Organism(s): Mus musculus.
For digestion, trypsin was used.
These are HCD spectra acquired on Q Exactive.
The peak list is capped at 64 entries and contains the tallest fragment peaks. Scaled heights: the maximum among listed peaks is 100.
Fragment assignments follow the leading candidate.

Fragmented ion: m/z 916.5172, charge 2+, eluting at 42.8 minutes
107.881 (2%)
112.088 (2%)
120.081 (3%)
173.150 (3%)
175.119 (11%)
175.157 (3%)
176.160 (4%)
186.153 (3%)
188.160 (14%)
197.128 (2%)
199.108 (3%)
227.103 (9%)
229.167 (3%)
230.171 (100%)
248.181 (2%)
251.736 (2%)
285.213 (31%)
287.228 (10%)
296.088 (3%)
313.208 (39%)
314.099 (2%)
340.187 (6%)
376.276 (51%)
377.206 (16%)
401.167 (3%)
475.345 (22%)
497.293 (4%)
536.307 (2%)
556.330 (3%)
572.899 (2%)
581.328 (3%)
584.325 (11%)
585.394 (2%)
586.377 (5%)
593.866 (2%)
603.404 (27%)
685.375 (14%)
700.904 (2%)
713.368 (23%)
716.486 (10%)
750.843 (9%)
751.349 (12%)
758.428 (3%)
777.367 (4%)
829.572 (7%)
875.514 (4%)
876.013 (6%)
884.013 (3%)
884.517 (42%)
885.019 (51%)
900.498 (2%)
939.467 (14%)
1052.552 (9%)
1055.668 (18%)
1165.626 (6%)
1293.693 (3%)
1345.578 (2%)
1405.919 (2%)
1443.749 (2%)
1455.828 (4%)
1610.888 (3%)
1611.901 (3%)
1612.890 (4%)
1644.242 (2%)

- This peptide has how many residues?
  It contains 12 residues.

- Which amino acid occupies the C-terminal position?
  It is lysine (K).

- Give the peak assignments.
  y1 +K(tmt) at 376.276, y2 +V at 475.345, y3 +Q at 603.404, y4 +I at 716.486, y5 +L at 829.572, y7 +PE at 1055.668, y11 at 1455.828, b1 +(tmt)-M(ox) at 377.206, b5 at 777.367, y3-18 at 585.394, y3-17 at 586.377, b3-64 at 497.293, b4-64 at 584.325, b5-64 at 713.368, b7-64 at 939.467, b8-64 at 1052.552, b9-64 at 1165.626, b10-64 at 1293.693, precursor-64(2+) at 884.517, PEL internal at 340.187, PSSE internal at 401.167, PELIQ internal at 581.328, tag ion at 230.171, precursor-64(2+) M+1 at 885.019

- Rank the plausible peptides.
  (tmt)-M(ox)PSSEPELIQVK(tmt)
Estimated confidence: secure, 99%
Lower-ranked matches: none in contention